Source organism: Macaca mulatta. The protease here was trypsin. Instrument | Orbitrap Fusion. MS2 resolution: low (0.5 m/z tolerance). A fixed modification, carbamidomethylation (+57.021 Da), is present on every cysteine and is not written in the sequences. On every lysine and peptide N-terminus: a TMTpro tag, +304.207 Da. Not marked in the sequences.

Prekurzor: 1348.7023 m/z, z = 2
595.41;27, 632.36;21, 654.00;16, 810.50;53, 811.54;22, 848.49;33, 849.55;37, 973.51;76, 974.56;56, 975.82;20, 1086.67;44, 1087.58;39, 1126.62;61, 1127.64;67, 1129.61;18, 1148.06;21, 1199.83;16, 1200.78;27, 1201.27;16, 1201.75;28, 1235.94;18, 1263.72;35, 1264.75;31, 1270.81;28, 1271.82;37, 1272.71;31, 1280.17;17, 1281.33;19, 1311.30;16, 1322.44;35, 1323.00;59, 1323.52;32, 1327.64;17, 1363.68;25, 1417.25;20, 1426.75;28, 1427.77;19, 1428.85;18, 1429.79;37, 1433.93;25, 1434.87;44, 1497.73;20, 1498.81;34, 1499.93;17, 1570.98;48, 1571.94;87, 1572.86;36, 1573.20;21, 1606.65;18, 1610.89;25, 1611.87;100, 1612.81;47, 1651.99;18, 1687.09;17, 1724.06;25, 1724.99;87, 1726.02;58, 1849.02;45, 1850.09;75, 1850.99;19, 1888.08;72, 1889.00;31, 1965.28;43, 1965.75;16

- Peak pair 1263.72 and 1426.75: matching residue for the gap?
  The step is 163.03; tyrosine (Y) has residue mass 163.06 and matches it.

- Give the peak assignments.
  595.41 y(3), 632.36 b(3), 810.50 y(5), 811.54 y(5) 13C, 848.49 b(5), 973.51 y(6), 974.56 y(6) 13C, 1086.67 y(7), 1126.62 b(7), 1199.83 y(8), 1263.72 b(8), 1264.75 b(8) 13C, 1270.81 y(9), 1426.75 b(9), 1427.77 b(9) 13C, 1433.93 y(10), 1497.73 b(10), 1570.98 y(11), 1610.89 b(11), 1724.06 b(12), 1849.02 y(13)

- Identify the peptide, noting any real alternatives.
  VVETDYDHYALLYSQGSK (confident)